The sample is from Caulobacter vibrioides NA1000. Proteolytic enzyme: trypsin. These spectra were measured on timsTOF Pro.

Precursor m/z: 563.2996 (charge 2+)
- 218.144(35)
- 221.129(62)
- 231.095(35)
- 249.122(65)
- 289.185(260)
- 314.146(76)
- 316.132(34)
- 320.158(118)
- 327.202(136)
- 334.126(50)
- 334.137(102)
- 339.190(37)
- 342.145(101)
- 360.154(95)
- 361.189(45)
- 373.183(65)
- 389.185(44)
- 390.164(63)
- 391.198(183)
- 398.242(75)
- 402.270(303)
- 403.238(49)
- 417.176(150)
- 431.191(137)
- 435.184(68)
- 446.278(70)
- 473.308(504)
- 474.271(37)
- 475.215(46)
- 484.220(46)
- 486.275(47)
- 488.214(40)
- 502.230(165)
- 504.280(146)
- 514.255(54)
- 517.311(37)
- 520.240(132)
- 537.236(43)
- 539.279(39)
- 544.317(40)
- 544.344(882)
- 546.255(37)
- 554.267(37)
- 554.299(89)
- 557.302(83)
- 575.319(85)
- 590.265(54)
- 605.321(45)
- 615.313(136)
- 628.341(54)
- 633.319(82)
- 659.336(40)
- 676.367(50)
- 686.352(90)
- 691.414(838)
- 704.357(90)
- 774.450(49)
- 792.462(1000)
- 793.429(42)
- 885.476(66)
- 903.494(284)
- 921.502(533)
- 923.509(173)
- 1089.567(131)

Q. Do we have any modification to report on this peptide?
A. Negative.

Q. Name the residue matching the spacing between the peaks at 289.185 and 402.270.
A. The residue matching the gap of 113.085 is leucine or isoleucine (L/I), residue mass 113.084.

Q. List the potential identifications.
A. GFETFAALAAK, secure

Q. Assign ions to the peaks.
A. TF-CO internal (221.13); ET internal (231.10); TF internal (249.12); y3 (289.19); b3-H2O (316.13); TFA internal (320.16); AALA internal (327.20); b3 (334.14); TFAA internal (391.20); y4 (402.27); b4-H2O (417.18); b4 (435.18); y5 (473.31); y6 (544.34); precursor-H2O++ (554.30); y7 (691.41); y8-H2O (774.45); y8 (792.46); y9-H2O (903.49); y9 (921.50)